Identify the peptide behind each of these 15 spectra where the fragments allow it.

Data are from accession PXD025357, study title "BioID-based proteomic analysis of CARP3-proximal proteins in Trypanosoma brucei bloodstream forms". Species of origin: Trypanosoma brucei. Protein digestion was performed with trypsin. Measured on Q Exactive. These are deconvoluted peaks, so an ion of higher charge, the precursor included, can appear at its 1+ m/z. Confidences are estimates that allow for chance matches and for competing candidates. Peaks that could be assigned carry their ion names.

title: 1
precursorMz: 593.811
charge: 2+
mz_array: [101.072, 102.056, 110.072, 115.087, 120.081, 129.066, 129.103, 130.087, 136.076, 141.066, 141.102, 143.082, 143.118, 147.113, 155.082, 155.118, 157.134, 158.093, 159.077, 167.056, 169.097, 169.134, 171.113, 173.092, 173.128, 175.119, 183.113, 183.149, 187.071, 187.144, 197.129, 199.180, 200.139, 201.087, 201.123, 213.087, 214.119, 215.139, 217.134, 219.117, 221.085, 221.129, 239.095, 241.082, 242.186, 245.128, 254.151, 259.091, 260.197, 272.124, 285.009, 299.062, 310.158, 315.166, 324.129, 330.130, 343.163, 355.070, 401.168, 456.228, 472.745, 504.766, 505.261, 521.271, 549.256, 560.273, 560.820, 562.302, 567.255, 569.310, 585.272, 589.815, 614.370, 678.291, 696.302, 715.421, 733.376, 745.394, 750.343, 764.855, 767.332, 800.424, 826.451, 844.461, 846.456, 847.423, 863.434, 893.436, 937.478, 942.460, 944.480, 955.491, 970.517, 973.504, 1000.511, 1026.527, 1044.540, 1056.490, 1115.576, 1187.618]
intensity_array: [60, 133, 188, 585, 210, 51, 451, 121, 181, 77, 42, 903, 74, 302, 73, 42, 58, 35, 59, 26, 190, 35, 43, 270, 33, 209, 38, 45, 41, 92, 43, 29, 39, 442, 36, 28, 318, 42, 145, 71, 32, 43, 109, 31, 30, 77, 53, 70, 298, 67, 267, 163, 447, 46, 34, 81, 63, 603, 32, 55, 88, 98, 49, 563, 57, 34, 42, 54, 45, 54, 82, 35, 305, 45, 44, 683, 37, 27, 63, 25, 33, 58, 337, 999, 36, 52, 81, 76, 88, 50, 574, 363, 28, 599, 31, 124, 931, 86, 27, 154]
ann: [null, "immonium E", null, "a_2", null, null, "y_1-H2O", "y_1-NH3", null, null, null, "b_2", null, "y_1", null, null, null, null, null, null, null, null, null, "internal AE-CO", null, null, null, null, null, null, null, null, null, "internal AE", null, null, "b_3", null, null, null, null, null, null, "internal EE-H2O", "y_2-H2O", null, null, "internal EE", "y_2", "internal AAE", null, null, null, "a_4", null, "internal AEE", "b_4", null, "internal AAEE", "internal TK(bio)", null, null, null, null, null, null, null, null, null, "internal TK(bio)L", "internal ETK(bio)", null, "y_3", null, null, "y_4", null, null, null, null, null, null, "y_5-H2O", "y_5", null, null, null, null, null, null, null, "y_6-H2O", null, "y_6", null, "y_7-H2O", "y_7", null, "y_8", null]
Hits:
1. AAAEETK(bio)LK, strong
Modifications: biotinylation on K7; Explained intensity: 56%; Bond coverage: 8 of 8; Observed mass: 1185.607 Da

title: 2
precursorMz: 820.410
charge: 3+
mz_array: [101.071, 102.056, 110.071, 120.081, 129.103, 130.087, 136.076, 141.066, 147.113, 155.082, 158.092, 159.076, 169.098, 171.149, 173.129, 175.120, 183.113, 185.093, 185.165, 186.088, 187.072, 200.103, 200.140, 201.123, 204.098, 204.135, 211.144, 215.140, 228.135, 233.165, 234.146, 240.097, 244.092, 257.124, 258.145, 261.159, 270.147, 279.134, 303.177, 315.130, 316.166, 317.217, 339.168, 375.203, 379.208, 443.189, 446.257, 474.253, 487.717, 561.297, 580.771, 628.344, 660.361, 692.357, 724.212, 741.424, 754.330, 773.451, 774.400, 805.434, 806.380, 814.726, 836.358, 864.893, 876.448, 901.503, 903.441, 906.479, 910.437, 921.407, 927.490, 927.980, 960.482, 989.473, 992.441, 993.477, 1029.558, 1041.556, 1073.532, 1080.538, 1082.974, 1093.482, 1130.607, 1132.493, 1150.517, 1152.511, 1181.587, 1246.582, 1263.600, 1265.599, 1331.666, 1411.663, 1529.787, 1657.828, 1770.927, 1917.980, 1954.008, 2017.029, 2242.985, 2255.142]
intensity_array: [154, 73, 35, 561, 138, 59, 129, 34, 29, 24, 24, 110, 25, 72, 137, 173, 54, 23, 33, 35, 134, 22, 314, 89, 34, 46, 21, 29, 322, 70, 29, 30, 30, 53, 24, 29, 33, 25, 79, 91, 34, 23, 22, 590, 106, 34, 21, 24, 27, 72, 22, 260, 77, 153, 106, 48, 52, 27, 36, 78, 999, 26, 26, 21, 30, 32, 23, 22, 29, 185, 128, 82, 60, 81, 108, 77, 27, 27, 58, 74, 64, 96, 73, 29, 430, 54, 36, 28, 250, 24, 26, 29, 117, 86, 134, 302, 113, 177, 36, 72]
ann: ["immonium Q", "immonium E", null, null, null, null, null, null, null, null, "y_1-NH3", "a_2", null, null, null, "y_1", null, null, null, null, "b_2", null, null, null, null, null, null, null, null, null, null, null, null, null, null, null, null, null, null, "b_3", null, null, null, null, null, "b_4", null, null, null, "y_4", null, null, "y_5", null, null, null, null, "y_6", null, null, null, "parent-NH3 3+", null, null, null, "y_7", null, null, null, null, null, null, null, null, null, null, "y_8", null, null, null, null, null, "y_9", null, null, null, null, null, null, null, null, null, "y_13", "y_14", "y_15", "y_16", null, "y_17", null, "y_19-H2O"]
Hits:
1. N(deam)AQQVM(ox)LQAQEATQQLVEKER, moderate
2. NAQ(deam)QVM(ox)LQAQEATQQLVEKER, very weak
3. NAQQ(deam)VM(ox)LQAQEATQQLVEKER, very weak
Same sequence; the site is what is uncertain.
Observed mass: 2458.208 Da

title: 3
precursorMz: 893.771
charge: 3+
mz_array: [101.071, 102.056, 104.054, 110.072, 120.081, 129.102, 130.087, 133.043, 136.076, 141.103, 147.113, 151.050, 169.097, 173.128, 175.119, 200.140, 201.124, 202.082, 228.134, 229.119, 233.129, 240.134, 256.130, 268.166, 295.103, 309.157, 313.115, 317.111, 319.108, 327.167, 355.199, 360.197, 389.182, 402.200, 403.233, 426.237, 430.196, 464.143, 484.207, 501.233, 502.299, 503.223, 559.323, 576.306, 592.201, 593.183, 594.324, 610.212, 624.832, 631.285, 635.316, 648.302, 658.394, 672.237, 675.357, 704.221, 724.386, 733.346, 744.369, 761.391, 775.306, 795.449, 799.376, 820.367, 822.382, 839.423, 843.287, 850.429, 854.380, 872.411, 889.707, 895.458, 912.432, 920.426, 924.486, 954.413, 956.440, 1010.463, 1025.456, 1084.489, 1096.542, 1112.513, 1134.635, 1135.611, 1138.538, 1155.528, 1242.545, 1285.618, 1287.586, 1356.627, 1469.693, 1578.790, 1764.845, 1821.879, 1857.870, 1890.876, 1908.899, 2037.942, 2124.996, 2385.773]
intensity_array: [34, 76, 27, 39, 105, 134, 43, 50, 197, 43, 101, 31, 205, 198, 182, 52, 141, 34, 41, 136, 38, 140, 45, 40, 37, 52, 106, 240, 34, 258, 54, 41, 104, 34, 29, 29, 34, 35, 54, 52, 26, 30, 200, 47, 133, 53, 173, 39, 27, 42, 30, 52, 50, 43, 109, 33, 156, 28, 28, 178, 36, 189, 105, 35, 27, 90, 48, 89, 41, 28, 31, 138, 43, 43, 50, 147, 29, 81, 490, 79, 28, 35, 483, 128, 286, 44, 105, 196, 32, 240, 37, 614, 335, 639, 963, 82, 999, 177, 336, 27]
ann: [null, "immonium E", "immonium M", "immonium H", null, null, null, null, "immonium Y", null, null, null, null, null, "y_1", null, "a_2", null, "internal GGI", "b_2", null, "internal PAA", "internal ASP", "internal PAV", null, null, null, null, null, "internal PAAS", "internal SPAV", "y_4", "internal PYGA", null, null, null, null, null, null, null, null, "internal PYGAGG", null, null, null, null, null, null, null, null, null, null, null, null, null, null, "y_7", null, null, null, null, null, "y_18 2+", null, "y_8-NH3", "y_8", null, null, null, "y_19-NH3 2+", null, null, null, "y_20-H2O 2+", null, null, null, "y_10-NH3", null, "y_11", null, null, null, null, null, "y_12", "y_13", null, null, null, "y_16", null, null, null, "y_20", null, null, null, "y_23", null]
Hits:
1. VEPAASPAVPYGAGGISAGGMN(deam)NHLGGAR, strong
Modifications: deamidation on N22; Explained intensity: 29%; Bond coverage: 12 of 28; Observed mass: 2678.291 Da

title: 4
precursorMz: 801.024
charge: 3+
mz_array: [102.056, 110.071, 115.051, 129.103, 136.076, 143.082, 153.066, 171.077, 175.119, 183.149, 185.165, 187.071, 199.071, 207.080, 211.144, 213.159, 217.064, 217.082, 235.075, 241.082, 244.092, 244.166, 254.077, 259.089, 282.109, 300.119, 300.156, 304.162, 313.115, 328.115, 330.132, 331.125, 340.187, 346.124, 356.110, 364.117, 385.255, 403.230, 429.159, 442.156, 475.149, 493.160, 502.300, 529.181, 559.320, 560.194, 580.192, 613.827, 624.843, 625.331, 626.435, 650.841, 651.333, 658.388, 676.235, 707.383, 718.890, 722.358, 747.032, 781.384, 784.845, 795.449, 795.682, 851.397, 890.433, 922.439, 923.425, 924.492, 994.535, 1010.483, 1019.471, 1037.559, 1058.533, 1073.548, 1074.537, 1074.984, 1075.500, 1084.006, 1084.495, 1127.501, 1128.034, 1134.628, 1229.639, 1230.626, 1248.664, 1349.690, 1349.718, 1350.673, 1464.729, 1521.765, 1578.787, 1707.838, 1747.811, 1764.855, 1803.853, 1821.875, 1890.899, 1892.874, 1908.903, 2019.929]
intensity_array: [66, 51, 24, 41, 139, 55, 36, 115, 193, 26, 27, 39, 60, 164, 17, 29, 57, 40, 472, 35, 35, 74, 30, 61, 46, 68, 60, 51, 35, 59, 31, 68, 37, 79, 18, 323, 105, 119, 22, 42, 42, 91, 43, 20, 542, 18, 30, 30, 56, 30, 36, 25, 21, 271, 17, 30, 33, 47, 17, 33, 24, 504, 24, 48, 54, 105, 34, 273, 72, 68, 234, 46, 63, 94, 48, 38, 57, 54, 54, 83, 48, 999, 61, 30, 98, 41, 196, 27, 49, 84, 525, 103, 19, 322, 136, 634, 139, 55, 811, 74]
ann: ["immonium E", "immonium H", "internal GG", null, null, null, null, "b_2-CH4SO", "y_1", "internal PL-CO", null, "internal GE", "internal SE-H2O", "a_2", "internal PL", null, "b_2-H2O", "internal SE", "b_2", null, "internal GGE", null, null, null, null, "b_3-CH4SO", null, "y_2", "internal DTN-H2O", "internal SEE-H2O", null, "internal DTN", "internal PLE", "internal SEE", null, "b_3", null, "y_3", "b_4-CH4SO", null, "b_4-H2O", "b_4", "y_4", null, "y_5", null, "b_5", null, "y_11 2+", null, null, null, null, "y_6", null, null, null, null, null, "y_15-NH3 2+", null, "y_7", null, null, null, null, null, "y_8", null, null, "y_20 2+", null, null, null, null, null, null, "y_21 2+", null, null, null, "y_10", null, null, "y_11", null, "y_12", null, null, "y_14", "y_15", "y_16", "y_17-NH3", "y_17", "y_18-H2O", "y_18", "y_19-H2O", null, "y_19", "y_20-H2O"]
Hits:
1. M(ox)SEESGGEGGDTNPLEHVGVVER, very strong
Modifications: oxidation on M1; Explained intensity: 78%; Bond coverage: 19 of 22; Observed mass: 2400.050 Da

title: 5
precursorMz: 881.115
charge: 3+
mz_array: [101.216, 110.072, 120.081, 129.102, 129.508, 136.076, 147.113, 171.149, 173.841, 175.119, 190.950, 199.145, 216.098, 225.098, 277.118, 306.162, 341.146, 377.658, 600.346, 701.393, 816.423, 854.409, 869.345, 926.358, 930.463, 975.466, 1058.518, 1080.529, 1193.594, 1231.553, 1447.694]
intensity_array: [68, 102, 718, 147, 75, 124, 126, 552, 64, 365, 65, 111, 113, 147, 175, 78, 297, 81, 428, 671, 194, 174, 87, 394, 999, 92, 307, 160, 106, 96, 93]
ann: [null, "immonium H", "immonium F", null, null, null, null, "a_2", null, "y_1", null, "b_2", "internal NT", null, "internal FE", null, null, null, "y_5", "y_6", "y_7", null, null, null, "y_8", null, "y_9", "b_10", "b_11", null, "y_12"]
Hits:
1. VVEANTVHTEIFELQNDTPNTLR with an M+1 precursor, strong
Modifications: none; Explained intensity: 71%; Bond coverage: 9 of 22; Observed mass: 2640.323 Da (M+1 peak)

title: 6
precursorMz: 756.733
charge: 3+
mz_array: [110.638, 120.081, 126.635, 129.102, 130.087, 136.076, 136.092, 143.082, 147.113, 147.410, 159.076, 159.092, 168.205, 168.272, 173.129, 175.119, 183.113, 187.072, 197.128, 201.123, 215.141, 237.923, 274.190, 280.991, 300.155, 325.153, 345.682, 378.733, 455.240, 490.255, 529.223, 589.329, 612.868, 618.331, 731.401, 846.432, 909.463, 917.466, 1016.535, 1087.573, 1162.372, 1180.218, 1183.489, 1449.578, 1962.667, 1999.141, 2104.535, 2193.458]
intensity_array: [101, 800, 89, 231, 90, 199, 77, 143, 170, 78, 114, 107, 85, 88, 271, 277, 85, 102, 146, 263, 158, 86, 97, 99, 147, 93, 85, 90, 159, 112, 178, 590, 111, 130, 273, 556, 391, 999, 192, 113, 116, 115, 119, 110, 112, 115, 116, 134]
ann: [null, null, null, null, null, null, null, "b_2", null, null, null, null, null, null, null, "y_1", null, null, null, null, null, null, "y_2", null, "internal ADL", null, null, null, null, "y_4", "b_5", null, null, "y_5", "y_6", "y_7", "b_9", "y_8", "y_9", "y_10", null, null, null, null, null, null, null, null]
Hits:
1. AAEQELPGLLSAAVADLQSEVR with an M+1 precursor, very strong
Modifications: none; Explained intensity: 40%; Bond coverage: 12 of 21; Observed mass: 2267.177 Da (M+1 peak)

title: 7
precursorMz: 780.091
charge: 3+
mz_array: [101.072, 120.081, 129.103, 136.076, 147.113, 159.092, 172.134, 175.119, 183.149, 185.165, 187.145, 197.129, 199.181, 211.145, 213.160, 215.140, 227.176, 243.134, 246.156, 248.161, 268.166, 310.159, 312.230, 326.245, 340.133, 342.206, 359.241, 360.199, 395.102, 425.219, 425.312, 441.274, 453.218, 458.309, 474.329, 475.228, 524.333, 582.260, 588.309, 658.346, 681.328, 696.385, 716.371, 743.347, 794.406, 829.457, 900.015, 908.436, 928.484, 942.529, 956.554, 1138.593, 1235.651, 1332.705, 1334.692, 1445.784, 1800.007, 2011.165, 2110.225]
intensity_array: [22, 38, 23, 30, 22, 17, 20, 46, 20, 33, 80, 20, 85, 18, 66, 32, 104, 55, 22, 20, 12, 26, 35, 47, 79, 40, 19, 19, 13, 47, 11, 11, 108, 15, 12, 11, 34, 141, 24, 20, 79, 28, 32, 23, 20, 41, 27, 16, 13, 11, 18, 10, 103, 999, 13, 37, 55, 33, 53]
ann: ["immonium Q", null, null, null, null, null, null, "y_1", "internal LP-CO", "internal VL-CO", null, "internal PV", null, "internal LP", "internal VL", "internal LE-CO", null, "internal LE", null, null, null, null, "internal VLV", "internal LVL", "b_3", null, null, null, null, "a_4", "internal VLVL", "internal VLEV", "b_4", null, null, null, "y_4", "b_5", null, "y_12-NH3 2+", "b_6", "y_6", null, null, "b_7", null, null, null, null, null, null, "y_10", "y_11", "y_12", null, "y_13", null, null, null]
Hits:
1. C(pyrocam)PVLEVLVLPPSNQLGDVHLR, moderate
Observed mass: 2337.251 Da

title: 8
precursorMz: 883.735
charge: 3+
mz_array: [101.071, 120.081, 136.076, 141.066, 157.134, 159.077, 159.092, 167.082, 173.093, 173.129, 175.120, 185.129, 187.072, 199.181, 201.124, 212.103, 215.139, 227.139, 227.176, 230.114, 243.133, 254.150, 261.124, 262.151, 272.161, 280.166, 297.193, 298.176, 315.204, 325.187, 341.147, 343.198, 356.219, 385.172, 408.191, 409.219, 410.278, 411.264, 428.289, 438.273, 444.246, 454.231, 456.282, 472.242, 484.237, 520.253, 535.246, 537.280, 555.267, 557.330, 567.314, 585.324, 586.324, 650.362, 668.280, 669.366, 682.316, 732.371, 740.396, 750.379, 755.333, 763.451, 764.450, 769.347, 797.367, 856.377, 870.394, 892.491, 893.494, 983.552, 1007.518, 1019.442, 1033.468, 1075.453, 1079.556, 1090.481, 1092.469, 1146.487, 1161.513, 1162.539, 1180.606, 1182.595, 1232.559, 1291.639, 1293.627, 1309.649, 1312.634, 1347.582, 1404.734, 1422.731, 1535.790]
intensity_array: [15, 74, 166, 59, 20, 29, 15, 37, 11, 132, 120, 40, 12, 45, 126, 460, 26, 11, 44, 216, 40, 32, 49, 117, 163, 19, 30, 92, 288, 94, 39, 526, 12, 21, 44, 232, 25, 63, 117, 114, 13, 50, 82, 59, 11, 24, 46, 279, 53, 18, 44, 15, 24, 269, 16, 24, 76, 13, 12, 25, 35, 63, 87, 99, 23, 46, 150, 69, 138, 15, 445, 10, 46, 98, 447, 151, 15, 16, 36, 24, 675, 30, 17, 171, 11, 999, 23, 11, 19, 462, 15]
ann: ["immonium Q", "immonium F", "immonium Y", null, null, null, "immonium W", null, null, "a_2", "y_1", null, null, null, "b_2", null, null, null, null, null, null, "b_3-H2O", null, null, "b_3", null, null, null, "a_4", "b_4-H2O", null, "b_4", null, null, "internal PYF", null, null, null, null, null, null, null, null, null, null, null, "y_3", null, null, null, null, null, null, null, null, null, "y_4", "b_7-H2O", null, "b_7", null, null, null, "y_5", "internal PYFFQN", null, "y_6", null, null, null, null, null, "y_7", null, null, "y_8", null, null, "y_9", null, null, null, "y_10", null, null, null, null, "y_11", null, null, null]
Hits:
1. TVAAPYFFQNYDAAGYTSFWC(pam)R, moderate
Observed mass: 2648.183 Da

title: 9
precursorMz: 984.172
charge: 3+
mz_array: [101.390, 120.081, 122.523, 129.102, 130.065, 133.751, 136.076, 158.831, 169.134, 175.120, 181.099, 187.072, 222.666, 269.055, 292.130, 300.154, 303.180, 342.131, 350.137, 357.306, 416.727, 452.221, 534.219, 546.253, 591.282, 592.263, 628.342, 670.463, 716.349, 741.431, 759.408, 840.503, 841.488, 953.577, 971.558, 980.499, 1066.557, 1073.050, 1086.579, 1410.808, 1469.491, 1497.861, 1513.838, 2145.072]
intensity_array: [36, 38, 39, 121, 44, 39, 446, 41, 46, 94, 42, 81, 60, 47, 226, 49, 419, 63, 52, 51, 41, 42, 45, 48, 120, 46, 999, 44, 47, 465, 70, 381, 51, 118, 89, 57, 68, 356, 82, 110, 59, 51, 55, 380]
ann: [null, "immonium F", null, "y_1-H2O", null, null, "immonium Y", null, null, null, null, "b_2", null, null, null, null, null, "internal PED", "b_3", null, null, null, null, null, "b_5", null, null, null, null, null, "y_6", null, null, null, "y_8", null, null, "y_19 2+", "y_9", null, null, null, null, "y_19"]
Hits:
1. GEYQLITPEDGYSSPLIDLVHSFLQK with an M+1 precursor, strong
Modifications: none; Explained intensity: 32%; Bond coverage: 7 of 25; Observed mass: 2949.494 Da (M+1 peak)

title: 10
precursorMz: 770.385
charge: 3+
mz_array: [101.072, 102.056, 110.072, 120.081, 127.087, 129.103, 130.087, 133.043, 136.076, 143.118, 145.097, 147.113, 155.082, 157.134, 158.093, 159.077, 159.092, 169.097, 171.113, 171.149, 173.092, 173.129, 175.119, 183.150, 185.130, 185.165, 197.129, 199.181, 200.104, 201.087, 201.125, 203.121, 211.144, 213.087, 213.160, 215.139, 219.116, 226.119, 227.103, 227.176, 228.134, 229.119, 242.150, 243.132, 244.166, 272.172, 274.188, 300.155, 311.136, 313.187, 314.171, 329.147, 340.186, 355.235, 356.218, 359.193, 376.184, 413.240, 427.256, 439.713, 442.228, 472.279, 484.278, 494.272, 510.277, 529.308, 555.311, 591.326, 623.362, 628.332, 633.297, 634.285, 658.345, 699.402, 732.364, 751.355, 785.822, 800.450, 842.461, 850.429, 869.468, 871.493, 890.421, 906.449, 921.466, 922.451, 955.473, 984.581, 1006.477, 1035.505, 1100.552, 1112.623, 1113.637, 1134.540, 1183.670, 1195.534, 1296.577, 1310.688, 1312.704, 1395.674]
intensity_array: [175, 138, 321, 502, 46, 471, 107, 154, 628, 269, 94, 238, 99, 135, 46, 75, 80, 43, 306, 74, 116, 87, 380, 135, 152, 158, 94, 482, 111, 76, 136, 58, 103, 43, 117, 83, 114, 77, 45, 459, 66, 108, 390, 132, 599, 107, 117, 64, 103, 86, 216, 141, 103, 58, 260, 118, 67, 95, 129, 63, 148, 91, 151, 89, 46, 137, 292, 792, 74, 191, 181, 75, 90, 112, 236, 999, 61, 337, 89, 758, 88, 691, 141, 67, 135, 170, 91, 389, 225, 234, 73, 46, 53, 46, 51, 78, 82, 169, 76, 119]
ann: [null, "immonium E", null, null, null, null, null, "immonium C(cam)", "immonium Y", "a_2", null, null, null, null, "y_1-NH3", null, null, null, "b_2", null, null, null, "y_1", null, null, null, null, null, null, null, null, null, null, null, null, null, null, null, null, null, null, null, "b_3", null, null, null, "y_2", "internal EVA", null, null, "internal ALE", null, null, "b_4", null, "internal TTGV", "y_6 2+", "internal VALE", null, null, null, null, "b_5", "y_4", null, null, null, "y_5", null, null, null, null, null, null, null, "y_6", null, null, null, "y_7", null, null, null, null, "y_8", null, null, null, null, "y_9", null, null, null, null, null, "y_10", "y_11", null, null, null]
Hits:
1. AVALEVATTGVTC(cam)NAVC(cam)PGYVR with an M+1 precursor, very strong
Modifications: carbamidomethylation on C13 and carbamidomethylation on C17; Explained intensity: 35%; Bond coverage: 14 of 21; Observed mass: 2308.133 Da (M+1 peak)

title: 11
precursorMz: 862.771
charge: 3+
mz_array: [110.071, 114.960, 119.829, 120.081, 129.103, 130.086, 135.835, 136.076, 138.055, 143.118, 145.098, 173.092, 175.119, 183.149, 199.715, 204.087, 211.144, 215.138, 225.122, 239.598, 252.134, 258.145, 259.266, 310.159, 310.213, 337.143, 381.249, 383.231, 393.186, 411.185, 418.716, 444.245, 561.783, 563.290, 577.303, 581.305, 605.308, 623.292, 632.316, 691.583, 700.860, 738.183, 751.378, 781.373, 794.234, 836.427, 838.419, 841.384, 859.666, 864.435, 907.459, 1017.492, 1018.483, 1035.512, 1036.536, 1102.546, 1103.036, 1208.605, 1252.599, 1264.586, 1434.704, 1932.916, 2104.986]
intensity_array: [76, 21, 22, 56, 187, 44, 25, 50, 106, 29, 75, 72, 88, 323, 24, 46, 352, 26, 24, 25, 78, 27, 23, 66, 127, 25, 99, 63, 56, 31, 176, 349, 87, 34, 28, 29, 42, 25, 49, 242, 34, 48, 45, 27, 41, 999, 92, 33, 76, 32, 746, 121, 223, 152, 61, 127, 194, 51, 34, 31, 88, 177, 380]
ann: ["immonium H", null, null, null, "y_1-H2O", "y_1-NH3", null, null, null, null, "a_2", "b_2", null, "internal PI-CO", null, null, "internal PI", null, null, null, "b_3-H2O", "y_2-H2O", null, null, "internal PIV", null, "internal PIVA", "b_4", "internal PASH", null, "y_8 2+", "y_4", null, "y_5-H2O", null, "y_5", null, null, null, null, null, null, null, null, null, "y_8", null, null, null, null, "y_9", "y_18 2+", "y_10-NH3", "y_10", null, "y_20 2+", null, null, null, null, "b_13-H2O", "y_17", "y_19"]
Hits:
1. ATPIVATGNK(bio)DSAVQAPASHPAEK, very weak
Observed mass: 2585.291 Da

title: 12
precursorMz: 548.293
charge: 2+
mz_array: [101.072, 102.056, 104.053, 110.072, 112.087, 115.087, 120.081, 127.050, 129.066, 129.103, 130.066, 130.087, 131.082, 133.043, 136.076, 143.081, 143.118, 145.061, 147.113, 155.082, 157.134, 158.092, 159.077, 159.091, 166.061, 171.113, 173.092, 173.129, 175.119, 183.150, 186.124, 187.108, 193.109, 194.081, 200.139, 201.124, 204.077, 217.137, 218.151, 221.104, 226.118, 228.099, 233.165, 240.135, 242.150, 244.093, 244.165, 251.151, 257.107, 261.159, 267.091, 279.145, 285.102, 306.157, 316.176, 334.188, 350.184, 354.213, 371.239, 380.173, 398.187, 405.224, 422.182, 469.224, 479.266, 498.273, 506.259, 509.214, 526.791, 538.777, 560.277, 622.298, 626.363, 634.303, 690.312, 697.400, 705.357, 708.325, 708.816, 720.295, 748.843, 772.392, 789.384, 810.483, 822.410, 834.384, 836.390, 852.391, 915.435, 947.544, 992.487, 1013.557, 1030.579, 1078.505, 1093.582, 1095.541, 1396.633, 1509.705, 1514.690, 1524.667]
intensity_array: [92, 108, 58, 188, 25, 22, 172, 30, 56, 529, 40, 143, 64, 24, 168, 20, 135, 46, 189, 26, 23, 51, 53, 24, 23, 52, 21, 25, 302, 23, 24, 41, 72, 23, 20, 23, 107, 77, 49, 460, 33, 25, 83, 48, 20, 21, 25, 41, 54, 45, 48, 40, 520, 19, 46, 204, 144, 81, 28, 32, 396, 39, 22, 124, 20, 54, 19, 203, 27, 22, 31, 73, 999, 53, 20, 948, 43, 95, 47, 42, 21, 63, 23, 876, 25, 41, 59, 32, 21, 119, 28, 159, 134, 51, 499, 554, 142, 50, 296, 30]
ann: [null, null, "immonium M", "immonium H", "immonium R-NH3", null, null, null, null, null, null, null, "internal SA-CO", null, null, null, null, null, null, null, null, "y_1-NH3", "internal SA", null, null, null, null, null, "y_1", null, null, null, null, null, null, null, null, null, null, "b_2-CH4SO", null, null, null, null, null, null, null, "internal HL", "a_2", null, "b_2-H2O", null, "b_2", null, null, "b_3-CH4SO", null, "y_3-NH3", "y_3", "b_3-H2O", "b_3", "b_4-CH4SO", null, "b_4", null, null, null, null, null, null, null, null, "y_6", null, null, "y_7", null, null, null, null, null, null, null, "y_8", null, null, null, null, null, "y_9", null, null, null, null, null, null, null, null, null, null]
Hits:
1. M(ox)HLAPSAPVR with an M+1 precursor, very strong
Modifications: oxidation on M1; Explained intensity: 49%; Bond coverage: 6 of 9; Observed mass: 1094.571 Da (M+1 peak)

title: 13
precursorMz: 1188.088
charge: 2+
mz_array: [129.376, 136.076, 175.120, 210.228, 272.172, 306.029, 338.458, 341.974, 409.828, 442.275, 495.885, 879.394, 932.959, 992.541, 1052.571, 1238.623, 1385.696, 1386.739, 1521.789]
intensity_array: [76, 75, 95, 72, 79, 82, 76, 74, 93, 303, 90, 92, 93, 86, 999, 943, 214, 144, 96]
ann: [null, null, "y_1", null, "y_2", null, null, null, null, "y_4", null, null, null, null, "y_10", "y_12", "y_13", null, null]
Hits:
1. ENASLMTELFGEPVEVADGLPR with an M+1 precursor, strong
Modifications: none; Explained intensity: 70%; Bond coverage: 6 of 21; Observed mass: 2374.161 Da (M+1 peak)

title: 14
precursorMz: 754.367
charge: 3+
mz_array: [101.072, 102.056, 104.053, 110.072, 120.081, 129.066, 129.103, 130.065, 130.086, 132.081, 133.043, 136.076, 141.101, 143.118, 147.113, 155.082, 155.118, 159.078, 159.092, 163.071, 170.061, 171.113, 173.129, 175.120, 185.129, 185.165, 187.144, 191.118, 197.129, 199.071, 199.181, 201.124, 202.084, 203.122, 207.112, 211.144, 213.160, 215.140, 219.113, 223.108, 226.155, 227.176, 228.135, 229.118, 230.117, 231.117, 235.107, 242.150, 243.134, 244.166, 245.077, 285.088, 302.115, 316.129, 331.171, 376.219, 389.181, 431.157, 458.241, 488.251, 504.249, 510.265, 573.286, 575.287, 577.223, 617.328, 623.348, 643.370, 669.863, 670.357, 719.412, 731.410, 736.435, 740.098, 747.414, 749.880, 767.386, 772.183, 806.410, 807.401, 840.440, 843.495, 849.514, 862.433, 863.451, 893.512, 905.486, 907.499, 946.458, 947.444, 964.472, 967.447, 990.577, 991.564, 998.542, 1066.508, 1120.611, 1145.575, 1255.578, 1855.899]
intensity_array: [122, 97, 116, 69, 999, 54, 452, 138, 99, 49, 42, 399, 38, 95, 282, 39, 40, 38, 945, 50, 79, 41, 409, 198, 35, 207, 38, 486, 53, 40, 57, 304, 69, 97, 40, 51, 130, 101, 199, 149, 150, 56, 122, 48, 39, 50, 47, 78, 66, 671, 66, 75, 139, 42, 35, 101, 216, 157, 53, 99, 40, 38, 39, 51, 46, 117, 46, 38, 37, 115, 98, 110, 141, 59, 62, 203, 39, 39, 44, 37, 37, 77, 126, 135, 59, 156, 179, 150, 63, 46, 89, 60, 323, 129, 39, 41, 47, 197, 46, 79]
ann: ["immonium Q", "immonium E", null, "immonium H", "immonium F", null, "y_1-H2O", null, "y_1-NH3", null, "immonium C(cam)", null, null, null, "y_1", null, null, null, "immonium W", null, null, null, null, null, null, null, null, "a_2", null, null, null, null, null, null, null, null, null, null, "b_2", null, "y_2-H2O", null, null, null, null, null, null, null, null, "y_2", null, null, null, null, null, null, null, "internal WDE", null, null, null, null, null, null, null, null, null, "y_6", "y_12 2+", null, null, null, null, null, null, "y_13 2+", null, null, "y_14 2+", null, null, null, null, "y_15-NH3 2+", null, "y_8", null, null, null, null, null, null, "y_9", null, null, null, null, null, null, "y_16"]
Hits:
1. AFWDEIC(cam)SFNPHLASQIPK with an M+1 precursor, very strong
Modifications: carbamidomethylation on C7; Explained intensity: 45%; Bond coverage: 10 of 18; Observed mass: 2260.079 Da (M+1 peak)

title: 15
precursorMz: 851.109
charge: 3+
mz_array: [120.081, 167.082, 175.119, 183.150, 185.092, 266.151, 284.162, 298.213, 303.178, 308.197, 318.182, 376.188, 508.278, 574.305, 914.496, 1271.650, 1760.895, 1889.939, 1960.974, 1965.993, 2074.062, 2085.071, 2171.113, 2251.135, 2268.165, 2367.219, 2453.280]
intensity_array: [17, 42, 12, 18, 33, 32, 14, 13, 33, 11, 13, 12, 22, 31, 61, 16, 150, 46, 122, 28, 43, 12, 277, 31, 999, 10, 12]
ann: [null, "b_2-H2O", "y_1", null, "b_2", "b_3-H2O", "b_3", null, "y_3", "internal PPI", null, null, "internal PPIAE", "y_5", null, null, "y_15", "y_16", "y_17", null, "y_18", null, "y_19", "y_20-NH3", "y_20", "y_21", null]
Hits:
1. PSVPPIAEPISQLLQYEDRDAGR, strong
Modifications: none; Explained intensity: 91%; Bond coverage: 10 of 22; Observed mass: 2550.305 Da